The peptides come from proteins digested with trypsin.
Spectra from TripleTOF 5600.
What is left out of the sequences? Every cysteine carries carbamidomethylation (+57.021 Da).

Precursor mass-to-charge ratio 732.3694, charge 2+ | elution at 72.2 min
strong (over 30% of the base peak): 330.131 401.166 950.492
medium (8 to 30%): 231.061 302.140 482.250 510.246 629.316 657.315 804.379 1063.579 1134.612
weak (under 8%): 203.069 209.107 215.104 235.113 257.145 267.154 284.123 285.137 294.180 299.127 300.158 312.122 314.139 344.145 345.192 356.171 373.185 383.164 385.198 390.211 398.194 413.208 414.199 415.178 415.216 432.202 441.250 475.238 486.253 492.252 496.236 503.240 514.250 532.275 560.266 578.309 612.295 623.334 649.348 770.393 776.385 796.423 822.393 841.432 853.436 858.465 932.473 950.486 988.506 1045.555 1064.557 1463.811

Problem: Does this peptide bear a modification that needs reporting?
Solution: No, nothing to report.

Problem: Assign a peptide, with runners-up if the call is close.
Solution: DDVALPGFAHFFK (99%)

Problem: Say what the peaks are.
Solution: 203.07 = a2, 215.10 = int. DV, 231.06 = b2, 285.14 = int. HF, 294.18 = y2, 302.14 = a3, 312.12 = b3-18, 330.13 = b3, 356.17 = int. FAH, 373.19 = int. PGFA, 401.17 = b4, 432.20 = int. HFF, 441.25 = y3, 486.25 = a5, 496.24 = b5-18, 503.24 = b10-18^2+, 510.25 = int. PGFAH, 514.25 = b5, 578.31 = y4, 649.35 = y5, 657.32 = int. PGFAHF, 796.42 = y6, 853.44 = y7, 950.49 = y8, 1063.58 = y9, 1134.61 = y10

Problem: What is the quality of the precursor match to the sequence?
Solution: The m/z calculates to 732.3695, so the error is -0.2 ppm.

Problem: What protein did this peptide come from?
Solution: Ferritin (LOC110537941, A0A8C7R504), residues 43 to 55; the same sequence is also encoded elsewhere (other genes: 8).

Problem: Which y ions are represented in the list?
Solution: y2, y3, y4, y5, y6, y7, y8, y9 and y10.

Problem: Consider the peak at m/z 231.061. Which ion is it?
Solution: The m/z 231.061 peak is b2, meaning the first 2 residues (DD), charge 1+.